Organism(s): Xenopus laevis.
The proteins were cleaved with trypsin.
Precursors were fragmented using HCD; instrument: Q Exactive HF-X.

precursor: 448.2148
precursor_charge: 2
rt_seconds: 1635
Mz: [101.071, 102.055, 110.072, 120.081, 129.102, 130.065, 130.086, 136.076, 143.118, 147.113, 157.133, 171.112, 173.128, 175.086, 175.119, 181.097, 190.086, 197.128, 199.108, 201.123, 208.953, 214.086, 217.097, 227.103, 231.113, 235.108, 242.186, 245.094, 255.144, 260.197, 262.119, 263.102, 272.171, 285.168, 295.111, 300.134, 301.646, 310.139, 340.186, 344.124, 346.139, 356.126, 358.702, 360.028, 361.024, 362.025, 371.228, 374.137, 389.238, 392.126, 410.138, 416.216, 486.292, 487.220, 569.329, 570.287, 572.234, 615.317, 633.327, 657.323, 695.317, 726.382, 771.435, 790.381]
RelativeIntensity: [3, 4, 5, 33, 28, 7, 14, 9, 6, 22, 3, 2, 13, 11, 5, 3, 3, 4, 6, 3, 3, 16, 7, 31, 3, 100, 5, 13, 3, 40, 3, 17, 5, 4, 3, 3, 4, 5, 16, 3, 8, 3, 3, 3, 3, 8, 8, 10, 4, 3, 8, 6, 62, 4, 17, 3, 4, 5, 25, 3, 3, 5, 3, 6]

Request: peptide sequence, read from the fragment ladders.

At charge 2+, a precursor m/z of 448.2148 gives a neutral mass of 894.415 Da.

Starting from water plus a proton (19.018), the y series reads from the C-terminus:
y1 147.113: +128.095 = K
y2 260.197: +113.084 = L/I
y3 389.238: +129.041 = E
y4 486.292: +97.054 = P
y5 633.327: +147.035 = M(+15.99)
Mass difference, last y ion to MH+: 262.10 = a gap, perhaps D + F, or M + M

b series, read from the N-terminus, beginning at a proton (1.007):
b2 263.102: +262.095 = a gap, perhaps D + F, or M + M
b3 410.138: +147.036 = M(+15.99)

Partial sequence: {262.095}M(ox)PELK. Leu and Ile weigh the same, so both are written L.

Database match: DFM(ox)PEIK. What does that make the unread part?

262.095: DF, 262.095 by calculation
Total: 894.416 Da calculated, 894.415 Da from the precursor.

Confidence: 0.99
Assignments:
235.108 → a2
486.292 → y4
260.197 → y2
120.081 → imm(F)
227.103 → int(PE)
129.102 → y1-18
633.327 → y5
147.113 → y1
569.329 → y5-64
263.102 → b2
340.186 → int(PEI)
130.086 → y1-17
245.094 → b2-18
374.137 → int(M(ox)PE)
371.228 → y3-18
410.138 → b3
346.139 → b3-64
416.216 → prec-64^2+
199.108 → int(PE-28)
242.186 → y2-18
615.317 → y5-18
102.055 → imm(E)
572.234 → b5-64
389.238 → y3
487.220 → int(M(ox)PEI)
295.111 → int(FM(ox))
392.126 → b3-18
356.126 → int(M(ox)PE-18)